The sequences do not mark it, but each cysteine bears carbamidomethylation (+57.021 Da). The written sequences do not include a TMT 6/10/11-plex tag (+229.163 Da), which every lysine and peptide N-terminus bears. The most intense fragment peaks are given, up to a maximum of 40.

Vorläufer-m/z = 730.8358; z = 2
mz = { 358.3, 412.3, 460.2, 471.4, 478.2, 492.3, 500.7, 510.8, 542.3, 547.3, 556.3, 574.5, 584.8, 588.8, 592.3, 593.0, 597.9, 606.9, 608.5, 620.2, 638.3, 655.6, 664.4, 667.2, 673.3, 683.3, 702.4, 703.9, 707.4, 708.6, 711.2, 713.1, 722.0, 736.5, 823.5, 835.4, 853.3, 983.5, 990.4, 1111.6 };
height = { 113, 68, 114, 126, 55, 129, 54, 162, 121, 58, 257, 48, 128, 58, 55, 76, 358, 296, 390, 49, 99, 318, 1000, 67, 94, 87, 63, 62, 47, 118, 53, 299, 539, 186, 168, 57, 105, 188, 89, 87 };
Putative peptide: QLHQSCQTDD 99%
Intensity explained: 70%
Source protein: COP9 signalosome complex subunit 2 (COPS2, P61201)
Residues whose order the peaks leave open: none
Identified fragments: 358.3 -> b1; 412.3 -> b5++; 460.2 -> y4-H2O; 471.4 -> b2; 478.2 -> y4; 492.3 -> b6++; 556.3 -> b7++; 597.9 -> b8-H2O++; 606.9 -> b8++; 608.5 -> b3; 620.2 -> y5-H2O; 638.3 -> y5; 664.4 -> b9++; 707.4 -> y6-H2O; 722.0 -> precursor-H2O++; 736.5 -> b4; 823.5 -> b5; 835.4 -> y7-H2O; 853.3 -> y7; 983.5 -> b6; 990.4 -> y8; 1111.6 -> b7

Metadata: Species sampled: Homo sapiens. Sample details: run type: fraction series; strain: Jurkat; material: cells; health: T-cell acute lymphoblastic leukemia cell line; time: 4 hours; tmt channels: vehicle (DMSO) x3, ALV1 1 µM, ALV2 1 µM; fraction: 14. Proteolysis: trypsin. Instrument used: Orbitrap Fusion Lumos. Fragmentation used: CID. MS2 resolution: low (0.5 m/z tolerance).